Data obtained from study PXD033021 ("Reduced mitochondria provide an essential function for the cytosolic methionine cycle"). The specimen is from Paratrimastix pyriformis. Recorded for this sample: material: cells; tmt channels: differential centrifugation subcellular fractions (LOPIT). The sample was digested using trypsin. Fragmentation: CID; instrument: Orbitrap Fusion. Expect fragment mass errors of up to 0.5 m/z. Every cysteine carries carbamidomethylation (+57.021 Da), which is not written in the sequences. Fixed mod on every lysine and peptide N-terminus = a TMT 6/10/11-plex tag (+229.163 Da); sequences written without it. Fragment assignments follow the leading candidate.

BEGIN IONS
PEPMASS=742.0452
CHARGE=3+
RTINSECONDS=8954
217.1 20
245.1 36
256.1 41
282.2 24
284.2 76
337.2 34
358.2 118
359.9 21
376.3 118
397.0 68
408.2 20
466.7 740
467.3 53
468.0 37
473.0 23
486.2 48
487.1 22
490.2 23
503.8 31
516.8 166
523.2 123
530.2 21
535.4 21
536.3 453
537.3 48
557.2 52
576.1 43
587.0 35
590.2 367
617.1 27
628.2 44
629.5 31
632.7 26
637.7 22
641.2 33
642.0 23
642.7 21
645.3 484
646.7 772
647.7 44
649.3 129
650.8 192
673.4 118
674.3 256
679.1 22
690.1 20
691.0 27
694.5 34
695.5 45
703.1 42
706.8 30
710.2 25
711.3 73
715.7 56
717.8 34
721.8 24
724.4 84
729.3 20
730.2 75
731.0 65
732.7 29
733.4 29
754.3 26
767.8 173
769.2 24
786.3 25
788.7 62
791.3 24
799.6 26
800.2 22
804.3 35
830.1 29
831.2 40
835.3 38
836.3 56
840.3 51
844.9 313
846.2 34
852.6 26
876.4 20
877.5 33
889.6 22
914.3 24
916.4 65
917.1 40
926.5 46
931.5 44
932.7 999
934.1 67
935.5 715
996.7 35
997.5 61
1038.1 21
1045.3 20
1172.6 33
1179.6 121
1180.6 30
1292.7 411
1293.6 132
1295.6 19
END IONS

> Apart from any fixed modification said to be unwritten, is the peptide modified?
No, none to report.

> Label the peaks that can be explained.
y1-H2O (358.2), y1 (376.3), y5 2+ (466.7), b7 2+ (516.8), y6 2+ (523.2), y2 (536.3), y2 iso1 (537.3), b8 2+ (590.2), y8 2+ (645.3), b9 2+ (646.7), y3 (649.3), b5 (836.3), b12 2+ (844.9), y5 (932.7), b6 (935.5), b8 (1179.6), b8 iso1 (1180.6), b9 (1292.7), b9 iso1 (1293.6)

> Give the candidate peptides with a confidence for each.
SCDDEVPFLPWICK, probability 99%